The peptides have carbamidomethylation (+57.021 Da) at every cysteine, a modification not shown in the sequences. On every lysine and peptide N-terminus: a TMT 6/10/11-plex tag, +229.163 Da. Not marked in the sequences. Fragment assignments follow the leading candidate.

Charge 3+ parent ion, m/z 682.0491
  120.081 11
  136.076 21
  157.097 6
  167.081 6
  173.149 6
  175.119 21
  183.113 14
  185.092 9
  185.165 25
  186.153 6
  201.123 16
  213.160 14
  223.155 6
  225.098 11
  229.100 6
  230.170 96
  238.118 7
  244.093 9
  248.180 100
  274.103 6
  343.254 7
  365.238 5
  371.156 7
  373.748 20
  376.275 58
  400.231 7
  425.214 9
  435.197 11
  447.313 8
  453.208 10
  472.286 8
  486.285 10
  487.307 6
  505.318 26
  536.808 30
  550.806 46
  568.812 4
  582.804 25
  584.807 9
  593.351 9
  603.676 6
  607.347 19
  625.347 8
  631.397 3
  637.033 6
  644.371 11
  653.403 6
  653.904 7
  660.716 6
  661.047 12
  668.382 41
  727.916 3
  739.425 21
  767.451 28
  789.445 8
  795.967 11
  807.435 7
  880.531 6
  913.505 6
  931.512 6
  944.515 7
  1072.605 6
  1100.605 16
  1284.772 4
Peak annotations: 376.275: y1, 505.318: y2, 668.382: y3, 767.451: y4, 880.531: y5, 582.804: b7++, 487.307: y2-H2O, 644.371: b3-NH3, 1100.605: b7-CH4SO, 660.716: parent-CH4SO+++, 120.081: immonium F, 136.076: immonium Y, 230.170: cleaved tag, 661.047: parent-CH4SO+++ isotope
Top hit: RFQIM(ox)NEIVYEK [0.90]
Modified residues: oxidation on M5 | Mass error: +1.3 ppm | Order not fixed by the main ion series: R1-E7

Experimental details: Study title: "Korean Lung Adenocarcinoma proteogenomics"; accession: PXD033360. Sample origin: Homo sapiens. The sample: material: lung tissue; clinical group: never-smoker lung adenocarcinoma without EGFR or ALK alteration; extract: tryptic peptides, high-pH reversed-phase fraction, global proteome; fraction: 1. Enzymatic digestion was performed using trypsin. These are HCD spectra acquired on Q Exactive.